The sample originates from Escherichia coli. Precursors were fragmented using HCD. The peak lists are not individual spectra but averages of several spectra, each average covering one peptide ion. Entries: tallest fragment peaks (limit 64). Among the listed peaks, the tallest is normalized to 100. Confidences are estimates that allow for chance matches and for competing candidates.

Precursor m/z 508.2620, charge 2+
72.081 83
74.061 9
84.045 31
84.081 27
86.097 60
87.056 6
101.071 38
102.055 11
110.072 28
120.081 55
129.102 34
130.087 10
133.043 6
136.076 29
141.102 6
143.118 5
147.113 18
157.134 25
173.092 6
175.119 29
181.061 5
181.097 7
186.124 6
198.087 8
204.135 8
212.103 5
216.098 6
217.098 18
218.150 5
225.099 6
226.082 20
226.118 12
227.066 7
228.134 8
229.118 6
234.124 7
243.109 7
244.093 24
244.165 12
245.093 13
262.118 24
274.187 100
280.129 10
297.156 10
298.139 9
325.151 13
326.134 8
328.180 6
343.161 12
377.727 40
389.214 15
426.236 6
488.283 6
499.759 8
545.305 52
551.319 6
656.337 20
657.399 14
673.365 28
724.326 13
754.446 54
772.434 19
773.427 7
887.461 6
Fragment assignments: imm V (72.08); imm Q-17 (84.05); a1 (101.07); y1 (175.12); a2 (216.10); b2-18 (226.08); b2-17 (227.07); internal VQ (228.13); b2 (244.09); y2 (274.19); b3-18 (325.15); b3-17 (326.13); y6-18^2 (328.18); b3 (343.16); y3 (389.21); y4 (488.28); y5 (545.31); y6-17 (656.34); y6 (673.37); b7-18 (724.33); y7 (772.43); y7 M+1 (773.43); y8 (887.46)
Possible sequences:
#1 QN(+0.98)VQGVDVR [0.99]
PTMs: deamidation on N2 | Molecular formula: C41H70N14O16 | Matched intensity: 46% | Backbone bonds with an ion: 8 of 8 | Stretches of unproven order: none